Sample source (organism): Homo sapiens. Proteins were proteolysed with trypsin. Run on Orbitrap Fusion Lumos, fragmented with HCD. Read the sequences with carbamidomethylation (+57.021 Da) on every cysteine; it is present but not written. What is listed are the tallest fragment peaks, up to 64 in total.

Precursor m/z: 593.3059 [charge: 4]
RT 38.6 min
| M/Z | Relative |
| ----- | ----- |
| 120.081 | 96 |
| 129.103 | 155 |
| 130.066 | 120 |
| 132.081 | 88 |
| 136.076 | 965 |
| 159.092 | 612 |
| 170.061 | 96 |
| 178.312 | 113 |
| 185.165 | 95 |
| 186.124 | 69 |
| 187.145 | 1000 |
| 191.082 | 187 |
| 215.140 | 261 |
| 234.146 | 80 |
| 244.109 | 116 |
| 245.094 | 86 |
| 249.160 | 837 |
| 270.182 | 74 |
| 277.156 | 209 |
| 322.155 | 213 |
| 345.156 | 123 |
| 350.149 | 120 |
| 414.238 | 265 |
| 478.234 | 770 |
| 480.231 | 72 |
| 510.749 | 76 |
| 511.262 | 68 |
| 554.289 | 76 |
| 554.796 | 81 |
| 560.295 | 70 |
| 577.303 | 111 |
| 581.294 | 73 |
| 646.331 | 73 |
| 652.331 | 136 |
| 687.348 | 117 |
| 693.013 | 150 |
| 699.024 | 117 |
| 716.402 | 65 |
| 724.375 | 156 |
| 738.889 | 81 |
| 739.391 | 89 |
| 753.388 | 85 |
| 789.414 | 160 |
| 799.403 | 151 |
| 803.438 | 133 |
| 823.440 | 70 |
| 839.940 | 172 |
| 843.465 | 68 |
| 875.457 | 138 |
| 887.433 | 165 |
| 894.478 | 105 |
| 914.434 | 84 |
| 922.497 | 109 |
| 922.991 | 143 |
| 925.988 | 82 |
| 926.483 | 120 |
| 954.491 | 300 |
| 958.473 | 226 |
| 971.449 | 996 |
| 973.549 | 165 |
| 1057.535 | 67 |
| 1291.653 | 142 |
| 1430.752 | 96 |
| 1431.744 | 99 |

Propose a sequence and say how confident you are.
IYWGTATTGKPHVAYFVPM[+15.9949]SK
Assignment confidence: 99%
Other candidates: n/a

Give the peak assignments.
imm(Y) = 136.076 | a2 = 249.160 | y4 = 478.234 | imm(W) = 159.092 | y18^2 = 954.491 | y4-64 = 414.238 | y8 = 958.473 | int YW-28 = 322.155 | b2 = 277.156 | y15^2 = 839.940 | y7 = 887.433 | y14^2 = 789.414 | y6 = 724.375 | y1-18 = 129.103 | y18-64^2 13C = 922.991 | y11 = 1291.653 | y16^2 = 875.457 | int WGT = 345.156 | y17^2 13C = 926.483 | int YW = 350.149 | int WG = 244.109 | y5 = 577.303 | y18-64^2 = 922.497 | y8-64 = 894.478 | imm(F) = 120.081 | y13^2 13C = 739.391 | int PM[+15.9949] = 245.094 | y17^2 = 925.988 | y13^2 = 738.889 | y2 = 234.146 | y11^2 = 646.331 | y15^3 = 560.295 | y7-64 = 823.440 | int GK = 186.124 | y9 = 1057.535

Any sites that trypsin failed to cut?
No, none.

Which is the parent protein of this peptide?
Tyrosine--tRNA ligase, cytoplasmic (YARS1, P54577), residues 38 to 58.

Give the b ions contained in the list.
b2.